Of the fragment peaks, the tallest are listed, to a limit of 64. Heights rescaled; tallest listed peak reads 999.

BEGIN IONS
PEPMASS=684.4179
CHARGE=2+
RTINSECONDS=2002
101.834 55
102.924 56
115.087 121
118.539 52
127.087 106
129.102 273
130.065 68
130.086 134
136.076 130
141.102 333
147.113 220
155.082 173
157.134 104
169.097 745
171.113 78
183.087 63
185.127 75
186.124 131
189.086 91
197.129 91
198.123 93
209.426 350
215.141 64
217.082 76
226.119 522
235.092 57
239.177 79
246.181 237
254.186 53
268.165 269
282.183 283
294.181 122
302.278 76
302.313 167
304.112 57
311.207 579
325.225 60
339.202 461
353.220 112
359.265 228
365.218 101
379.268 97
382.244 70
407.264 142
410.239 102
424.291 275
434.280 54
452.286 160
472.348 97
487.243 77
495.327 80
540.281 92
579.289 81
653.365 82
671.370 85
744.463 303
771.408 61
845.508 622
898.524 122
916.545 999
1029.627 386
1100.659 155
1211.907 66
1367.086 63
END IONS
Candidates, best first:
  LGPALATGNTIIVK [very high]
Modifications: none | Chemical formula: C62H110N16O18 | Precursor mass error: +2.1 ppm | Bond coverage: 10 of 13 | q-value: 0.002 | Residues whose order the peaks leave open: L1-G2, G8-T10
Ion assignments:
mz,ion
129.10,y1-H2O
130.09,y1-NH3
147.11,y1
171.11,b2
226.12,GPA internal
246.18,y2
268.17,b3
282.18,PAL internal
311.21,a4
339.20,b4
353.22,PALA internal
359.27,y3
424.29,a5
434.28,b5-H2O
452.29,b5
472.35,y4
744.46,y7
845.51,y8
916.55,y9
1029.63,y10
1100.66,y11

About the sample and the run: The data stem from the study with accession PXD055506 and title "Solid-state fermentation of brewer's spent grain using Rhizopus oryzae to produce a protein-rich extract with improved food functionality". Species in the dataset: Hordeum vulgare and Rhizopus arrhizus. Sample details: treatment: solid-state fermentation with Rhizopus oryzae; material: brewer's spent grain. The peptides come from proteins digested with trypsin. Fragmentation by HCD; spectra measured on Q Exactive HF.